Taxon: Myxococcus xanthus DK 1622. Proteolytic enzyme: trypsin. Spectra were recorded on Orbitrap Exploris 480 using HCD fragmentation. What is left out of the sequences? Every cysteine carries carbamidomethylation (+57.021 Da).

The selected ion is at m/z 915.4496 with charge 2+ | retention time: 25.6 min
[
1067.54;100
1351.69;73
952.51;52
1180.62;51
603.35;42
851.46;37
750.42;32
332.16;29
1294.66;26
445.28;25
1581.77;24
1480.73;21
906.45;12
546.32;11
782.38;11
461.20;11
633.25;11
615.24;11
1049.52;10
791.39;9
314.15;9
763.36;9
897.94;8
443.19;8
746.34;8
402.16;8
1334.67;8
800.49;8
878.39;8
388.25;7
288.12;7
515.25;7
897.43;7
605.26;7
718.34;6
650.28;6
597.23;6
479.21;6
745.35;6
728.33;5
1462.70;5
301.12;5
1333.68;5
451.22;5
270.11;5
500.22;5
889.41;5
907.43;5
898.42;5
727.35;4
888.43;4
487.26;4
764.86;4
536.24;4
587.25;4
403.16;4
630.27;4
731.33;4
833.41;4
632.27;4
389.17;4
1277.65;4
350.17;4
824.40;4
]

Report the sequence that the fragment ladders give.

Precursor (2+) at m/z 915.4496: neutral mass 1828.885 Da.

For the y series, read from the C-terminus and start from water plus a proton (19.018):
y? 388.25: +369.23 = residues left unassigned
y? 445.28: +57.03 = G
y? 546.32: +101.04 = T
y? 603.35: +57.03 = G
y? 750.42: +147.07 = F
y? 851.46: +101.04 = T
y? 952.51: +101.05 = T
y? 1067.54: +115.03 = D
y? 1180.62: +113.08 = L/I
y? 1294.66: +114.04 = N
y? 1351.69: +57.03 = G
y? 1480.73: +129.04 = E
y? 1581.77: +101.04 = T
What is left from the last y ion to MH+: 248.12 = perhaps F + T (order unknown)

The b ladder begins at 1.007 (a proton) and is read from the N-terminus:
b? 350.17: +349.16 = residues left unassigned
b? 479.21: +129.04 = E
b? 536.24: +57.03 = G
b? 650.28: +114.04 = N
b? 763.36: +113.08 = L/I
b? 878.39: +115.03 = D

The steps fix {248.12}TEGNLDTTFGTG{369.23}, where a mass stands for residues that they leave open. L stands for leucine or isoleucine, which have the same mass.

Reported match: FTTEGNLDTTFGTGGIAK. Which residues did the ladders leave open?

Gap 248.12 -> FT (248.116)
Gap 369.23 -> GIAK (369.238)
Whole peptide: calculated 1828.884 Da, measured 1828.885.

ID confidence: firm
Identified fragments: internal TEG-18 (270.11) | internal TEG (288.12) | internal EGN (301.12) | b3-18 (332.16) | b3 (350.17) | y4 (388.25) | internal TEGN (402.16) | y5 (445.28) | a4 (451.22) | b4-18 (461.20) | b4 (479.21) | b5 (536.24) | y6 (546.32) | y7 (603.35) | b6-18 (632.27) | b6-17 (633.25) | b6 (650.28) | b7-18 (745.35) | b7-17 (746.34) | y8 (750.42) | b7 (763.36) | y16-18^2 (782.38) | y16^2 (791.39) | y9 (851.46) | b8 (878.39) | precursor-18^2 (906.45) | y10 (952.51) | y11-18 (1049.52) | y11 (1067.54) | y12 (1180.62) | y13-17 (1277.65) | y13 (1294.66) | y14-18 (1333.68) | y14-17 (1334.67) | y14 (1351.69) | y15-18 (1462.70) | y15 (1480.73) | y16 (1581.77)